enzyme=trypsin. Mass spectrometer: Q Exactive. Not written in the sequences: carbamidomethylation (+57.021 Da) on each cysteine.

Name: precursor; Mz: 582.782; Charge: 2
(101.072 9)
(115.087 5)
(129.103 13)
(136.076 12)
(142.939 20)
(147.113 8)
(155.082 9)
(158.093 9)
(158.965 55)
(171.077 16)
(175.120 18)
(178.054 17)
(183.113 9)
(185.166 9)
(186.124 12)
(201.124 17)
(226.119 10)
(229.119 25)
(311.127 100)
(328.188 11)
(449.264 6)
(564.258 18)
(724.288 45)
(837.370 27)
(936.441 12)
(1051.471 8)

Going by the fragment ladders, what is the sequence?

Taking the precursor at m/z 582.782 with its charge of 2+, we get a neutral mass of 1163.549 Da.

Start at 19.018 (water plus a proton) and follow the y series from the C-terminus:
y1 175.120: +156.102 = R
y? 564.258: +389.138 = a gap of unknown composition
y? 724.288: +160.030 = C(+57.02)
y? 837.370: +113.082 = L/I
y? 936.441: +99.071 = V
y? 1051.471: +115.030 = D
Between the last y ion and the whole peptide (MH+): 113.09 = L/I

Start at 1.007 (a proton) and follow the b series from the N-terminus:
b2 229.119: +228.112 = a gap that may be D + L/I, or E + V, or M + P (this step gives no order)
b3 328.188: +99.069 = V

What the steps support is LDVLC<389.138>R; they leave the rest open. Leu and Ile weigh the same, so both are written L.

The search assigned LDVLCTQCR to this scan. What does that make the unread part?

- TQC(cam): calculated 389.137, observed 389.138
Calculated mass 1163.543 Da; observed 1163.549 Da.

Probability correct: 99%
What each peak is: y5 724.288; y6 837.370; b2 229.119; y1 175.120; y4 564.258; a2 201.124; y7 936.441; b3 328.188; y1-NH3 158.093; immonium Q 101.072; y8 1051.471